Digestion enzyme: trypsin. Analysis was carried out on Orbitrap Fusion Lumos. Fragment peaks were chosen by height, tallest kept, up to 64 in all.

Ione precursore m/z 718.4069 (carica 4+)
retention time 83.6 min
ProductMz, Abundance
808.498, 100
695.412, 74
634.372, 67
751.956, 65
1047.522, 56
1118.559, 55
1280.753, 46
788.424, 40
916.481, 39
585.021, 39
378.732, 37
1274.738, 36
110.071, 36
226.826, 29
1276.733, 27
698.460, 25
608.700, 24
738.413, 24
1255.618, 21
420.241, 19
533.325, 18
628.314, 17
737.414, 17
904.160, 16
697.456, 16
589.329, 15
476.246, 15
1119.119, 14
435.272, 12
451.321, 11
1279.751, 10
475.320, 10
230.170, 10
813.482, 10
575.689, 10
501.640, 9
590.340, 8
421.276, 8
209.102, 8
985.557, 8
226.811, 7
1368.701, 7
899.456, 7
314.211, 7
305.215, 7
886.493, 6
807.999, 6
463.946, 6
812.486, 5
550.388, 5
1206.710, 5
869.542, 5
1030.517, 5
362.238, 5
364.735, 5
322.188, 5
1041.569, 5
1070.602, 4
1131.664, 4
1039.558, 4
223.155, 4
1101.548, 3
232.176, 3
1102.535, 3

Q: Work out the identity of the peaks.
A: 476.246 -> y(4)+, 589.329 -> y(5)+, 788.424 -> y(7)+, 916.481 -> y(8)+, 1047.522 -> y(9)+, 1118.559 -> y(10)+, 1255.618 -> y(11)+, 628.314 -> y(11)++, 1368.701 -> y(12)+, 1070.602 -> y(16)++, 1119.119 -> y(17)++, 420.241 -> b(1)+, 533.325 -> b(2)+, 634.372 -> b(3)+, 695.412 -> b(7)++, 751.956 -> b(8)++, 808.498 -> b(9)++, 585.021 -> b(10)+++, 608.700 -> b(11)+++, 899.456 -> y(8)-NH3+, 209.102 -> HA internal, 322.188 -> LHA internal, 435.272 -> ILHA internal, 869.542 -> PPK[TMTpro]EI internal, 110.071 -> immonium H, 305.215 -> intact tag

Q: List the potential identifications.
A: [TMTpro]-DLTPPK[TMTpro]EILHAMQAQITAER - 99%

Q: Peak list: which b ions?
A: b1, b2, b3, b7, b8, b9, b10 and b11.

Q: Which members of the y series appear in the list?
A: y4, y5, y7, y8, y9, y10, y11, y12, y16 and y17.

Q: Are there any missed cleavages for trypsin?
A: Missed sites: 1, after K6.